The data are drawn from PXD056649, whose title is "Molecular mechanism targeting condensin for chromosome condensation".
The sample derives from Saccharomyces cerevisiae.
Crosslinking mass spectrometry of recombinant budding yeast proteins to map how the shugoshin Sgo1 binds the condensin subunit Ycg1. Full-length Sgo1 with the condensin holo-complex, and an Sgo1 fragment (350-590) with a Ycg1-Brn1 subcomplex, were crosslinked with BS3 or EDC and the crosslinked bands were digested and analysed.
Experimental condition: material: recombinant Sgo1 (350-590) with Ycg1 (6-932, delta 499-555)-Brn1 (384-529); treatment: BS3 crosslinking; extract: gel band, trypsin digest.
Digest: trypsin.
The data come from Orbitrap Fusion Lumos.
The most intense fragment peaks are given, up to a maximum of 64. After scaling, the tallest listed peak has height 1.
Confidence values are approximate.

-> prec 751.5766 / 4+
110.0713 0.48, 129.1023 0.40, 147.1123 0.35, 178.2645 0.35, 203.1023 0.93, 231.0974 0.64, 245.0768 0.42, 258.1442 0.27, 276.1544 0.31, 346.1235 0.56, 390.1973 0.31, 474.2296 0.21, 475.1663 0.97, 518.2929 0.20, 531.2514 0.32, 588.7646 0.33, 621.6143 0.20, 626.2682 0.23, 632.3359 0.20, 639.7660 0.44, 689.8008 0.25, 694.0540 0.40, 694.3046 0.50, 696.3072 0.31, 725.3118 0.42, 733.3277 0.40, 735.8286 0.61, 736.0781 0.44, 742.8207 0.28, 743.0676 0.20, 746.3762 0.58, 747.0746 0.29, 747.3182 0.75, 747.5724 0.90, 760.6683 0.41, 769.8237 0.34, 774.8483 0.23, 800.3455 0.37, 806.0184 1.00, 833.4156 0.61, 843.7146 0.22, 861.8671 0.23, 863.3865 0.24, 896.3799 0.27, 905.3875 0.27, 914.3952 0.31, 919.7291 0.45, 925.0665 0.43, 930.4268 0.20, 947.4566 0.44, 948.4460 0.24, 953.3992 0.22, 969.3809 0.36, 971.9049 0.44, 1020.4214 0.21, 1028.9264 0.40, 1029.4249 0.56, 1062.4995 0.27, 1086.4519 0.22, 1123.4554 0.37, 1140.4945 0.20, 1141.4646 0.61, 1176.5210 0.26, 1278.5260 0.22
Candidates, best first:
* TEDEIHEDTAHLM(+15.99)TTSN(+0.98)NNSNNKNEK - uncertain, 60%
* TEDEIHEDTAHLM(+15.99)TTSNN(+0.98)NSNNKNEK - outside chance, 35%
The peaks do not settle the modification site.
Protein match: Shugoshin (SGO1, Q08490); Location: 450-475
Peak annotations, assuming the first: 110.0713 (immonium H), 129.1023 (y1-H2O), 147.1123 (y1), 203.1023 (a2), 231.0974 (b2), 245.0768 (internal ED), 258.1442 (y2-H2O), 276.1544 (y2), 346.1235 (b3), 390.1973 (y3), 474.2296 (y8++), 475.1663 (b4), 518.2929 (y4), 531.2514 (y9++), 588.7646 (y10++), 621.6143 (y16+++), 632.3359 (y5), 639.7660 (b11++), 694.0540 (y24++++), 694.3046 (y24++++ isotope), 696.3072 (b12++), 725.3118 (b6), 733.3277 (y13++), 746.3762 (y6), 747.0746 (precursor-H2O++++), 747.3182 (precursor-NH3++++), 747.5724 (precursor-NH3++++ isotope), 769.8237 (b13++), 806.0184 (y21+++), 833.4156 (y7), 843.7146 (y22+++), 861.8671 (b15-H2O++), 863.3865 (y15++), 905.3875 (b16-H2O++), 914.3952 (b16++), 925.0665 (y24+++), 930.4268 (y8-NH3), 947.4566 (y8), 969.3809 (b8), 971.9049 (b17++), 1020.4214 (b18-NH3++), 1028.9264 (b18++), 1029.4249 (b18++ isotope), 1123.4554 (b10-H2O), 1141.4646 (b10), 1176.5210 (y10), 1278.5260 (b11)